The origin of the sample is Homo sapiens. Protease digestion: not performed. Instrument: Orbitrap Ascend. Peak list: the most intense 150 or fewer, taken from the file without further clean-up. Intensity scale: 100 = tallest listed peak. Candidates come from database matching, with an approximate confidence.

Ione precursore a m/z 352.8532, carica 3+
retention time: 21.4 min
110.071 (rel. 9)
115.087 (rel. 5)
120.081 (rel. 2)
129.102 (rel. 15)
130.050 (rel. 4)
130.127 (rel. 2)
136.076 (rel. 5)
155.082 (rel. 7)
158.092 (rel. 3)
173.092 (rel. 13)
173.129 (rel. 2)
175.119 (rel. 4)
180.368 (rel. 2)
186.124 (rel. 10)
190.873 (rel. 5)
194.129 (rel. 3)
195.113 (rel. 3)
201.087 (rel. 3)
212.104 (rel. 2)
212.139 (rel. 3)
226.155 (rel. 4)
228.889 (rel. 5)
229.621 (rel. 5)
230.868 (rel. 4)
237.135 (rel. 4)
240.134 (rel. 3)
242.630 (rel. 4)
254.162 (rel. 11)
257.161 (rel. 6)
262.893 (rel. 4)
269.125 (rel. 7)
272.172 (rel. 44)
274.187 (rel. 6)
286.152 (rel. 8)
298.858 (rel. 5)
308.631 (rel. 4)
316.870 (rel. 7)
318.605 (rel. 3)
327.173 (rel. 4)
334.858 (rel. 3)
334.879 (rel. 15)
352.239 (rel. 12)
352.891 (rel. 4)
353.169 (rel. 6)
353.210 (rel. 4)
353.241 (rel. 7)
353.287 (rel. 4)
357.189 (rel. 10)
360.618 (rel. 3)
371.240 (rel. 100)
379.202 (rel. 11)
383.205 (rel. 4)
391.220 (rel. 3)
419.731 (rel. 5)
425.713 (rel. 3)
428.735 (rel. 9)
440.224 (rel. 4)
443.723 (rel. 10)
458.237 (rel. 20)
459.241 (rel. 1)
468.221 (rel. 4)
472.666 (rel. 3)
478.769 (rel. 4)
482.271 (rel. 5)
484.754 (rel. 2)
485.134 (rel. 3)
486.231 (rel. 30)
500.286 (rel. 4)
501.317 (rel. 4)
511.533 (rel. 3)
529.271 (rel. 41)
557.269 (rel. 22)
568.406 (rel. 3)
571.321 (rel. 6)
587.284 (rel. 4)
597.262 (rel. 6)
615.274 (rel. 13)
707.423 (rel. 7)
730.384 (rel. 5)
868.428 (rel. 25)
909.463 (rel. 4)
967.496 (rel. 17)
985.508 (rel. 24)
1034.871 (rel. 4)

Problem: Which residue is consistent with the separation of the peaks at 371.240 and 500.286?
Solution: Subtraction gives 129.046, which matches the residue mass of glutamate (E) (129.043).

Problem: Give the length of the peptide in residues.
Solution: 9 residues.

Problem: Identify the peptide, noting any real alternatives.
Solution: AEREAEPRV
Match probability: 99%

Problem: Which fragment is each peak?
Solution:
- y2 +RV, 274.19
- y3 +P, 371.24
- y3²⁺, 186.12
- y4 +E, 500.29
- y5 +A, 571.32
- y7²⁺ +RE, 428.74
- y8 +E, 985.51
- b2 +AE, 201.09
- b3 +R, 357.19
- b4 +E, 486.23
- b5 +A, 557.27
- y2-NH3, 257.16
- y4-H2O, 482.27
- y7-H2O²⁺, 419.73
- y8-H2O, 967.50
- b4-H2O, 468.22
- a2, 173.09
- a4, 458.24
- a5, 529.27
- int PR, 254.16
- int ER, 286.15
- int EPR, 383.21
- a4 iso1, 459.24

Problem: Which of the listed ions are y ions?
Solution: y2, y3, y4, y5, y7 and y8.

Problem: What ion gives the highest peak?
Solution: m/z 371.240 is assigned as y3, that is, the last 3 residues (PRV), charge 1+.

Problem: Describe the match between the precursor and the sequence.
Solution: With a calculated m/z of 352.8526, the error comes to +1.7 ppm.